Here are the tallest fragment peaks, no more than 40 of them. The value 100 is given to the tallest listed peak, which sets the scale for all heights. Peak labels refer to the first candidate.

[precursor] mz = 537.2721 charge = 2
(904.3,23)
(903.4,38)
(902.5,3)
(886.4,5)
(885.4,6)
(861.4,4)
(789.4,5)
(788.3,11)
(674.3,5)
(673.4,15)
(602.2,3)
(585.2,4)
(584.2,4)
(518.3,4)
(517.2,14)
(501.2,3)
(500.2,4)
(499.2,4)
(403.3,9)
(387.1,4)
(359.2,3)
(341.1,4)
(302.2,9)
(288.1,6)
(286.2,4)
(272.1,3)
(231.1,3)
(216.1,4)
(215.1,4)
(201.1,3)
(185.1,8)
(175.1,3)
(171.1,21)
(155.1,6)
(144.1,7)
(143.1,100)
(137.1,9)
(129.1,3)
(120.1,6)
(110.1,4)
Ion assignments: {"y1 +K[Label:13C(6)15N(2)]": 155.1, "y2 +F": 302.2, "y3 +T": 403.3, "y4 +N": 517.2, "y6 +GV": 673.4, "y7 +D": 788.3, "y8 +D": 903.4, "b2 +AV": 171.1, "b3 +D": 286.2, "y1-H2O": 137.1, "y4-H2O": 499.2, "y4-NH3": 500.2, "y8-H2O": 885.4, "a2": 143.1, "imm(F)": 120.1, "y4 isotope": 518.3, "y6 isotope": 674.3, "y7 isotope": 789.4, "y8 isotope": 904.3}
Suggested sequence: AVDDGVNTFK[Label:13C(6)15N(2)]
ID confidence: 99%
Modified residues: a heavy SILAC label on K10
Matched intensity: 77%
Cleavages seen: 7 of 9
Protein match: T-complex protein 1 subunit theta (CCT8, P50990)
Position in protein: 391-400
Organism: Homo sapiens
Stretches of unproven order: A1-V2, G5-V6

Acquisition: This sample is of Homo sapiens origin. Instrument of acquisition: Orbitrap Fusion. Low-resolution MS/MS; allow 0.5 m/z on fragment masses.